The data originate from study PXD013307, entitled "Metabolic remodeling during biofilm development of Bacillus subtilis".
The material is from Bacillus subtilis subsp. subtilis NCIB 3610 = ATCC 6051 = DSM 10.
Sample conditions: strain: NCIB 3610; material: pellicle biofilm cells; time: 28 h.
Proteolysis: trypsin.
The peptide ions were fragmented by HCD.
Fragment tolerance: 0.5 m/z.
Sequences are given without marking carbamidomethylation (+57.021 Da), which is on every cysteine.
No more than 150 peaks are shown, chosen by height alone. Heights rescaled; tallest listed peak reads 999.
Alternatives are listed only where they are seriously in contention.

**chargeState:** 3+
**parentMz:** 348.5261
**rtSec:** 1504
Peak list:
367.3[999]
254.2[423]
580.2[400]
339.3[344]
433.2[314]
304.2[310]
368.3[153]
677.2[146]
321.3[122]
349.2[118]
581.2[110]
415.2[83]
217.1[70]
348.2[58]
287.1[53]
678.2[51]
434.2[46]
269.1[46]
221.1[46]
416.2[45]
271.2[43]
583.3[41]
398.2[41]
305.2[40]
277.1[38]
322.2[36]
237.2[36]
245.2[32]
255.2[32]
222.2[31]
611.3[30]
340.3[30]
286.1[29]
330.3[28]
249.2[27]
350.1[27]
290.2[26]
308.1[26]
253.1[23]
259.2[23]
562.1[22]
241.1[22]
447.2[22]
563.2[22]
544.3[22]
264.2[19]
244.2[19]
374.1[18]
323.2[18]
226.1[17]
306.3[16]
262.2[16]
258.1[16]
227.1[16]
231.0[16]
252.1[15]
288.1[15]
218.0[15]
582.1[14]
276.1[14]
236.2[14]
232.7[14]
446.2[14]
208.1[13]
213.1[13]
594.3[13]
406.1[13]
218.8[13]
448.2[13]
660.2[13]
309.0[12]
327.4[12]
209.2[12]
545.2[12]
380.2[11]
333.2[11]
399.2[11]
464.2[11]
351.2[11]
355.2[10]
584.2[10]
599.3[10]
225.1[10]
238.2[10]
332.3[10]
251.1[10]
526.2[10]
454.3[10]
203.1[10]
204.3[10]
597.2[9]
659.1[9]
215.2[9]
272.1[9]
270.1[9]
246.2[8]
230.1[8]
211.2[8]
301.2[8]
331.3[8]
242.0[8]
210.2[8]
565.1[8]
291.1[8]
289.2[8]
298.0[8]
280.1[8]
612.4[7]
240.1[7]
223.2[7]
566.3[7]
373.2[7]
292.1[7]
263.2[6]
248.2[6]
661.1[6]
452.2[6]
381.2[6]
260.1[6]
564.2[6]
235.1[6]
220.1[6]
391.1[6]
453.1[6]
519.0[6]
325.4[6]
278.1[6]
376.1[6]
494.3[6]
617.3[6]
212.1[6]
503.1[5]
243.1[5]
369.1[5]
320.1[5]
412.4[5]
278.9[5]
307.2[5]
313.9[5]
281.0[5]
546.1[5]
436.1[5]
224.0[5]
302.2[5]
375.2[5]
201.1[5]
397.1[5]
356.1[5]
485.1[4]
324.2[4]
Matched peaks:
- y2, 304.2
- y3, 433.2
- y4, 580.2
- y5, 677.2
- b2, 254.2
- b3, 367.3
- b5, 611.3
- y2-H2O, 286.1
- y2-NH3, 287.1
- y3-H2O, 415.2
- a3 or y5^2+, 339.3
- b3 13C, 368.3
- y3 13C, 434.2
- y4 13C, 581.2
- b5 13C, 612.4
- y5 13C, 678.2
First choice: RPIPFEER [99%]
Elemental formula: C47H74N14O13 | Theoretical neutral mass: 1042.5560 Da | Precursor mass error: +0.5 ppm | Matched intensity: 62% | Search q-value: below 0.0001 | Protein match: 5-methyltetrahydropteroyltriglutamate--homocysteine methyltransferase (metE, P80877) | Organism: Bacillus subtilis | Precursor neutral mass: 1042.556 Da | Stretches of unproven order: R1-P2, E7-R8